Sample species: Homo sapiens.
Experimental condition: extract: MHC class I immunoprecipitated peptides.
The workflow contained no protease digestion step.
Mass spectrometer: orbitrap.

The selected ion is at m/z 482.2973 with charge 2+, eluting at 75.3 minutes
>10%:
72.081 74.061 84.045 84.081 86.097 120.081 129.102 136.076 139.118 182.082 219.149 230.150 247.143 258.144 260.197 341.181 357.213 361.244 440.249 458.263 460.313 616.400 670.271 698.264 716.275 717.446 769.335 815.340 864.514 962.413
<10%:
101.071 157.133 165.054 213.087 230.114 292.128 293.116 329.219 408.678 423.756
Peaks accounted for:
mz,ion
260.20,y2 +KL
361.24,y3 +T
460.31,y4 +V
616.40,y6 +GV
717.45,y7 +T
864.51,y8 +F
247.14,b2 +VF
423.76,y8-H2O++
219.15,a2
230.15,internal TK
258.14,internal TGV
329.22,internal VTK
357.21,internal TGVV
72.08,imm. V
74.06,imm. T
84.08,imm. K-NH3
86.10,imm. L/I
120.08,imm. F
Proposed sequence: VFTGVVTKL 99%
Modified residues: none | Monoisotopic mass: 962.5801 Da | Precursor mass error: -0.0 ppm | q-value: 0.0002 | From protein: Cell division cycle and apoptosis regulator protein 1 (CCAR1, Q8IX12) | Location: 149-157 | Taxon: Homo sapiens